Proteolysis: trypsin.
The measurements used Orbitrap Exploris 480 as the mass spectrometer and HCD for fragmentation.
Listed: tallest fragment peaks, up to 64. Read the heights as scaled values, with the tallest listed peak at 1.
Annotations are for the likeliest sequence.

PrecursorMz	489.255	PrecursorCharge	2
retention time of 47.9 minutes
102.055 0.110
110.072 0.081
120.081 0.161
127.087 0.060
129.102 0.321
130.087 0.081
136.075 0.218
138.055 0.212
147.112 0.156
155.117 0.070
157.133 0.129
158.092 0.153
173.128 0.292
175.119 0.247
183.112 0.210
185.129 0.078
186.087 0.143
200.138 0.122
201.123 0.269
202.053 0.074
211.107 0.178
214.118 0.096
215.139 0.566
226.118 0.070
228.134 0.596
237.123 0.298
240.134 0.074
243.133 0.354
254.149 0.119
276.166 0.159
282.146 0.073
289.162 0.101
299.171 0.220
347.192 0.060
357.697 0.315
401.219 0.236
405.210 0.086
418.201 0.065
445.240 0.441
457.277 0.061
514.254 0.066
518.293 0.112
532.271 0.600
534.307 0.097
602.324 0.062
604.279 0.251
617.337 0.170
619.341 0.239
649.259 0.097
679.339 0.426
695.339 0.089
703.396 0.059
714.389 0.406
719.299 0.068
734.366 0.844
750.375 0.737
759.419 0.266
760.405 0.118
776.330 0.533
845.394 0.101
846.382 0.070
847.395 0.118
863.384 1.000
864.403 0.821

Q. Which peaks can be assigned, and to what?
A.
147.11 y1
445.24 y4
532.27 y5
679.34 y6
750.38 y7
228.13 b2
299.17 b3
129.10 y1-H2O
130.09 y1-NH3
214.12 y4-H2O++
847.40 y8-NH3
211.11 b2-NH3
282.15 b3-NH3
200.14 a2
120.08 immonium F

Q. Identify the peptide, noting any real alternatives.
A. LNAFSPNSK
Probability correct: 99%
Not ruled out: none found
Another precursor seems to contribute: IEDTLETR (2+), giving y1 175.12, b2 243.13, y2 276.17, y3 405.21, y4 518.29, y5 619.34, y6 734.37